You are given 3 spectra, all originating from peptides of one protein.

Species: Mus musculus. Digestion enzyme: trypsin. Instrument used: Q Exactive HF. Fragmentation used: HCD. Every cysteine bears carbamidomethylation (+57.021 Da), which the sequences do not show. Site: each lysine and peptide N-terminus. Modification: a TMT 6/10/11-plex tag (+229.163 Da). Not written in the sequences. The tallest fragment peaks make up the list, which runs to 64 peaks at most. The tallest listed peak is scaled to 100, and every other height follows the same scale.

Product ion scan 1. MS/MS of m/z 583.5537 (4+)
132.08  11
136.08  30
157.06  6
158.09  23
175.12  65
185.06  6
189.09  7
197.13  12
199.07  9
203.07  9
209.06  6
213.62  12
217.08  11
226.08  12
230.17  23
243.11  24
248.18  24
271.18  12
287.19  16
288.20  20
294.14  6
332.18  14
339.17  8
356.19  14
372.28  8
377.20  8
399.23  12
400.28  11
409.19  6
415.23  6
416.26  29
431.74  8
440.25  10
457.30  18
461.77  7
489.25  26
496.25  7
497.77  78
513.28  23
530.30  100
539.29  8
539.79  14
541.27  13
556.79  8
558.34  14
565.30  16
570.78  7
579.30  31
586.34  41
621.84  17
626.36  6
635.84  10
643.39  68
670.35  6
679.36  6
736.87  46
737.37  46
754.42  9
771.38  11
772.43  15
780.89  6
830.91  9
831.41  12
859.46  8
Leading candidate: GLGEHRDYLSDSELNQLR, 99%
Marked peaks: immonium Y 136.08 | y(1)-NH3 158.09 | y(1) 175.12 | int SD-H2O 185.06 | int SE-CO 189.09 | int SE-H2O 199.07 | int SD 203.07 | int SE 217.08 | whole tag 230.17 | int NQ 243.11 | y(2)-NH3 271.18 | b(1) 287.19 | y(2) 288.20 | b(7)³⁺ 332.18 | int LNQ 356.19 | a(2) 372.28 | y(3)-NH3 399.23 | b(2) 400.28 | int HRD 409.19 | y(3) 416.26 | b(6)-NH3²⁺ 431.74 | b(6)²⁺ 440.25 | b(3) 457.30 | b(7)-NH3²⁺ 489.25 | b(7)²⁺ 497.77 | y(4)-NH3 513.28 | y(4) 530.30 | a(4) 558.34 | b(8)-NH3²⁺ 570.78 | b(8)²⁺ 579.30 | b(4) 586.34 | y(5)-NH3 626.36 | b(9)²⁺ 635.84 | y(5) 643.39 | b(10)-H2O²⁺ 670.35 | b(10)²⁺ 679.36 | b(11)²⁺ 736.87 | b(11)²⁺ iso1 737.37 | y(6)-H2O 754.42 | b(12)-H2O²⁺ 771.38 | y(6) 772.43 | y(7) 859.46

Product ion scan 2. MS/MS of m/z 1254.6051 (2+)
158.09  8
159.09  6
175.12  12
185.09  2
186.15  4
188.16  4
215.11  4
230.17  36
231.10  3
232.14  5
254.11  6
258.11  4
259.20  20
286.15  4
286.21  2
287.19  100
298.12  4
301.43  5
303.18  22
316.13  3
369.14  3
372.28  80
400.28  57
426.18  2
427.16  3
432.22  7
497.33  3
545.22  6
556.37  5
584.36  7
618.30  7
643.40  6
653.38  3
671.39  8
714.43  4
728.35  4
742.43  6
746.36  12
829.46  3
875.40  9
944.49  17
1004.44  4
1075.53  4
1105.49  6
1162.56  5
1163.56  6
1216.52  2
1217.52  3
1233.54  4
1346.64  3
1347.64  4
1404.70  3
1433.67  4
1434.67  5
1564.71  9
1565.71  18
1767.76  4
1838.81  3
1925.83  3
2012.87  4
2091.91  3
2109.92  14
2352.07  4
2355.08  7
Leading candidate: GLPSSASDMSLQTEEQWEAGR, 99%
Marked peaks: y(1)-NH3 158.09 | immonium W 159.09 | y(1) 175.12 | int PS 185.09 | y(2)-NH3 215.11 | whole tag 230.17 | int TE 231.10 | y(2) 232.14 | int EQ 258.11 | a(1) 259.20 | y(3)-NH3 286.15 | b(1) 287.19 | int WE-H2O 298.12 | y(3) 303.18 | int WE 316.13 | a(2) 372.28 | b(2) 400.28 | y(4) 432.22 | b(3) 497.33 | int PSSASD 545.22 | a(4) 556.37 | b(4) 584.36 | y(5) 618.30 | a(5) 643.40 | b(5)-H2O 653.38 | b(5) 671.39 | a(6) 714.43 | y(6)-H2O 728.35 | b(6) 742.43 | y(6) 746.36 | b(7) 829.46 | y(7) 875.40 | b(8) 944.49 | y(8) 1004.44 | b(9) 1075.53 | y(9) 1105.49 | b(10) 1162.56 | b(10) iso1 1163.56 | y(10)-NH3 1216.52 | y(10)-NH3 iso1 1217.52 | y(10) 1233.54 | y(11) 1346.64 | y(11) iso1 1347.64 | y(12) 1433.67 | y(12) iso1 1434.67 | y(13) 1564.71 | y(19)-NH3 2091.91

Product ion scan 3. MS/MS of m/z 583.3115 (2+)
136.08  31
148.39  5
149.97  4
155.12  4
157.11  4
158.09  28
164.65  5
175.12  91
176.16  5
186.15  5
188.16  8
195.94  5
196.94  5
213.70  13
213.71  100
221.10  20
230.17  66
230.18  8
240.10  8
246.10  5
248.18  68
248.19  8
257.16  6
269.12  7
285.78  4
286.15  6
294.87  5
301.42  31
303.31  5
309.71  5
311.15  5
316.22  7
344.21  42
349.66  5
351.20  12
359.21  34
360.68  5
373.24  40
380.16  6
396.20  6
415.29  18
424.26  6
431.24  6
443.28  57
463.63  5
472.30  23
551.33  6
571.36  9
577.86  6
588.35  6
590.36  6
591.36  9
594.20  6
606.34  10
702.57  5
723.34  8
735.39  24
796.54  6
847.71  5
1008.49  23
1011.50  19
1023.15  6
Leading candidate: NVYEQQR, 90%
Marked peaks: immonium Y 136.08 | y(1)-H2O 157.11 | y(1)-NH3 158.09 | y(1) 175.12 | whole tag 230.17 | y(2)-NH3 286.15 | a(1) 316.22 | b(1) 344.21 | a(2) 415.29 | y(3) 431.24 | b(2) 443.28 | b(3) 606.34 | y(5) 723.34 | b(4) 735.39

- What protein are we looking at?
  Protein bassoon (Bsn, O88737).